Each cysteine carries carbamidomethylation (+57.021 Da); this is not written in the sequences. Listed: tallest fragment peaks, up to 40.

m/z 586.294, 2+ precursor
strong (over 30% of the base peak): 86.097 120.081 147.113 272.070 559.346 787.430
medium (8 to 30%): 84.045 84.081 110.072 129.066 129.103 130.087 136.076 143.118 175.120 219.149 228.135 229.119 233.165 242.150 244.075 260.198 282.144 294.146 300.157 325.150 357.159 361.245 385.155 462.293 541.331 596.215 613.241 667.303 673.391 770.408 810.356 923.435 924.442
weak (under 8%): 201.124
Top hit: [-17.0265]-QCLNNPTTLK, 0.99
Chemical formula: C49H82N14O17S
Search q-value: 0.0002
Peak labels: 147.113 y1, 260.198 y2, 361.245 y3, 462.293 y4, 559.346 y5, 673.391 y6, 787.430 y7, 272.070 b2, 385.155 b3, 613.241 b5, 129.103 y1-18, 130.087 y1-17, 541.331 y5-18, 770.408 y7-17, 596.215 b5-17, 84.045 a1, 244.075 a2, 357.159 a3, 228.135 internal LN, 282.144 internal PTT-18, 300.157 internal PTT, 84.081 immonium K-17, 86.097 immonium L/I

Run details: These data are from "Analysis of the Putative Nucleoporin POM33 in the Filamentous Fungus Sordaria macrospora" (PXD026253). The sample originates from Sordaria macrospora. Sample conditions: material: mycelium; medium: biomalt maize medium (BMM), liquid; time: 3 days growth; extract: anti-TagRFP-T pulldown, in-gel tryptic digest. Protease: trypsin. Data were collected on Q Exactive HF. Fragments with a clear isotope pattern were recalculated as singly charged ions.